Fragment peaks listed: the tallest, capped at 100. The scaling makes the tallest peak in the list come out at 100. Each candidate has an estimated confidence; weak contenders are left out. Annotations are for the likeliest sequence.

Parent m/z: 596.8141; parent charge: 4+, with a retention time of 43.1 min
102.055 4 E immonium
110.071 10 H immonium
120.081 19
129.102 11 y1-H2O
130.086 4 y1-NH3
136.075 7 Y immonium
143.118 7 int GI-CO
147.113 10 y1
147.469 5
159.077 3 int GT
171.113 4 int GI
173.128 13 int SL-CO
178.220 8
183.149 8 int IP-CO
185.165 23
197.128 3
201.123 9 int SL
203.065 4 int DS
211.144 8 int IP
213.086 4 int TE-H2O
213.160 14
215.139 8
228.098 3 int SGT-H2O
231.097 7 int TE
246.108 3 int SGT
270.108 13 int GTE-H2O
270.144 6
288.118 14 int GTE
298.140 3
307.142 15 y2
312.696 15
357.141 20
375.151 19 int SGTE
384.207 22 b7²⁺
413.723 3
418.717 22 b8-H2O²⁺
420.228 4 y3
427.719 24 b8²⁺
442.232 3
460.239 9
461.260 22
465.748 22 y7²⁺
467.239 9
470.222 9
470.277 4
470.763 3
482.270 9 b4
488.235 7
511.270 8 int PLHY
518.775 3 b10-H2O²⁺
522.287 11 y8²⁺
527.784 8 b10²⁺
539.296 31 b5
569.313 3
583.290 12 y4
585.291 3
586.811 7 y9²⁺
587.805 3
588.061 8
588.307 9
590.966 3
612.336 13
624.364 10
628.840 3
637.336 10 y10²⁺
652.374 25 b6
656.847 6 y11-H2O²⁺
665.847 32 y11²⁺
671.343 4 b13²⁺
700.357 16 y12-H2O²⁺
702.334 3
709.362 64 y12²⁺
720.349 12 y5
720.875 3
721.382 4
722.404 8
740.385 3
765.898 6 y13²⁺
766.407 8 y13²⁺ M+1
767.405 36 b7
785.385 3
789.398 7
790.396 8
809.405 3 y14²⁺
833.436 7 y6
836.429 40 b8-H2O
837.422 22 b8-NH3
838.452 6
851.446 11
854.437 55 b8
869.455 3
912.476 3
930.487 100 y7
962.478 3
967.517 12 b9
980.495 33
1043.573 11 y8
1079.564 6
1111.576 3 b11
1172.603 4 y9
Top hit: PRLDGIDSLSGTEIPLHYIC[+57.0215]K
Probability: 99%
Modified residues: carbamidomethylation on C20
Calculated mass: 2383.2206 Da
Explained intensity: 70%
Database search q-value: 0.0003
Measured neutral mass: 2383.227 Da

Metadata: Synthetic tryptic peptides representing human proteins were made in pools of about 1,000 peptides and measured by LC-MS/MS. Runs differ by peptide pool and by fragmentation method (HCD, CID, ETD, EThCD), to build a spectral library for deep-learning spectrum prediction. Synthetic tryptic peptide pools, 1 h LC gradient, Orbitrap Fusion Lumos, DDA with HCD, ion trap CID, ETD fragmentation methods. Sample details: run type: standard; material: synthetic tryptic peptide pool. Fragmentation method: HCD. These are synthetic peptides, not a digest.